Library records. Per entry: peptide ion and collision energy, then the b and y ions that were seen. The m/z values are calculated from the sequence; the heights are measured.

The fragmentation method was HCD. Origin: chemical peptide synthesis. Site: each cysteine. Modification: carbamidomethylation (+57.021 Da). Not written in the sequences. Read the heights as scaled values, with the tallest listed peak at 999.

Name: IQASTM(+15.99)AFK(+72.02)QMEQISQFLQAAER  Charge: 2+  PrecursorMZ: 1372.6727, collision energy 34
1) 175.119=999 (y1)
2) 242.150=478 (b2)
3) 304.162=284 (y2)
4) 375.199=289 (y3)
5) 446.236=604 (y4)
6) 574.294=314 (y5)
7) 687.378=388 (y6)
8) 1049.537=776 (y9)

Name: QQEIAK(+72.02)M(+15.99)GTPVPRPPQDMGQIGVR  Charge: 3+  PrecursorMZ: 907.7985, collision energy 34
1) 175.119=422 (y1)
2) 257.124=201 (b2)
3) 386.167=227 (b3)
4) 599.306=174 (y11²⁺)
5) 725.883=678 (y13²⁺)
6) 760.413=676 (y7)
7) 823.943=999 (y15²⁺)
8) 874.467=146 (y16²⁺)
9) 875.440=132 (y8)
10) 902.978=883 (y17²⁺)
11) 976.496=434 (y18²⁺)
12) 1076.554=363 (y19²⁺)
13) 1112.072=392 (y20²⁺)
14) 1168.614=125 (y21²⁺)
15) 1197.604=441 (y11)
16) 1233.136=149 (y22²⁺)

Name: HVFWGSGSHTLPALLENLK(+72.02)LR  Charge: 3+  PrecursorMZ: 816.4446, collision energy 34
1) 175.119=138 (y1)
2) 237.135=460 (b2)
3) 288.203=32 (y2)
4) 384.203=55 (b3)
5) 488.319=41 (y3)
6) 498.228=129 (b9²⁺)
7) 548.752=141 (b10²⁺)
8) 605.294=27 (b11²⁺)
9) 619.877=39 (y10²⁺)
10) 689.339=40 (b13²⁺)
11) 715.446=153 (y5)
12) 771.357=43 (b7)
13) 844.489=186 (y6)
14) 858.389=92 (b8)
15) 939.526=40 (y17²⁺)
16) 957.573=198 (y7)
17) 1070.657=106 (y8)
18) 1106.100=59 (y19²⁺)
19) 1141.694=100 (y9)
20) 1209.580=33 (b11)
21) 1238.747=999 (y10)
22) 1351.831=116 (y11)
23) 1452.878=81 (y12)

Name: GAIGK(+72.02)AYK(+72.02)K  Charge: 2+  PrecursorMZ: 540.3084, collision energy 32
1) 129.066=137 (b2)
2) 147.113=453 (y1)
3) 242.150=126 (b3)
4) 291.168=5 (y4²⁺)
5) 299.171=47 (b4)
6) 347.229=362 (y2)
7) 391.226=52 (y5²⁺)
8) 419.737=34 (y6²⁺)
9) 476.279=157 (y7²⁺)
10) 499.287=19 (b5)
11) 510.292=274 (y3)
12) 570.325=21 (b6)
13) 581.329=475 (y4)
14) 733.388=10 (b7)
15) 781.445=124 (y5)
16) 838.467=999 (y6)
17) 933.504=33 (b8)
18) 951.551=85 (y7)

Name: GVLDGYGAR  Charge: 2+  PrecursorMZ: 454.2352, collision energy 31
1) 157.097=419 (b2)
2) 175.119=777 (y1)
3) 246.156=275 (y2)
4) 270.181=43 (b3)
5) 303.178=180 (y3)
6) 376.190=114 (y7²⁺)
7) 442.230=13 (b5)
8) 466.241=70 (y4)
9) 523.262=999 (y5)
10) 605.293=38 (b6)
11) 638.289=828 (y6)
12) 733.352=32 (b8)
13) 751.373=713 (y7)

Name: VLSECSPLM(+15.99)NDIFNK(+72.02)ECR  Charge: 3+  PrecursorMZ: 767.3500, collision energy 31
1) 175.119=999 (y1)
2) 213.160=292 (b2)
3) 429.234=92 (b4)
4) 589.265=179 (b5)
5) 676.297=32 (b6)
6) 773.350=144 (b7)
7) 778.351=219 (y5)
8) 886.434=33 (b8)
9) 925.420=146 (y6)
10) 1375.623=33 (b12)

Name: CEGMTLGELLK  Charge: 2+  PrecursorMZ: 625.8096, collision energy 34
1) 147.113=355 (y1)
2) 260.197=241 (y2)
3) 290.081=518 (b2)
4) 347.102=926 (b3)
5) 373.281=203 (y3)
6) 502.324=95 (y4)
7) 559.345=435 (y5)
8) 672.429=229 (y6)
9) 773.477=530 (y7)
10) 904.517=170 (y8)
11) 961.539=999 (y9)
12) 1090.581=135 (y10)

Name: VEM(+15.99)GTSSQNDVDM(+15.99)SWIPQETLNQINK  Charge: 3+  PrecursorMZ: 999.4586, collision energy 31
1) 147.113=168 (y1)
2) 229.118=92 (b2)
3) 261.156=184 (y2)
4) 374.240=37 (y3)
5) 376.154=78 (b3)
6) 433.175=22 (b4)
7) 502.298=36 (y4)
8) 534.223=65 (b5)
9) 544.291=45 (y9²⁺)
10) 592.817=836 (y10²⁺)
11) 616.341=133 (y5)
12) 649.359=54 (y11²⁺)
13) 708.287=19 (b7)
14) 729.425=6 (y6)
15) 785.915=3 (y13²⁺)
16) 830.473=200 (y7)
17) 836.345=28 (b8)
18) 859.433=16 (y14²⁺)
19) 950.388=43 (b9)
20) 959.516=193 (y8)
21) 1065.415=24 (b10)
22) 1087.574=42 (y9)
23) 1164.484=107 (b11)
24) 1184.627=999 (y10)
25) 1279.511=29 (b12)
26) 1297.711=127 (y11)
27) 1426.546=8 (b13)
28) 1483.790=22 (y12)
29) 1513.578=35 (b14)
30) 1699.657=7 (b15)
31) 1812.741=10 (b16)
32) 1832.885=4 (y15)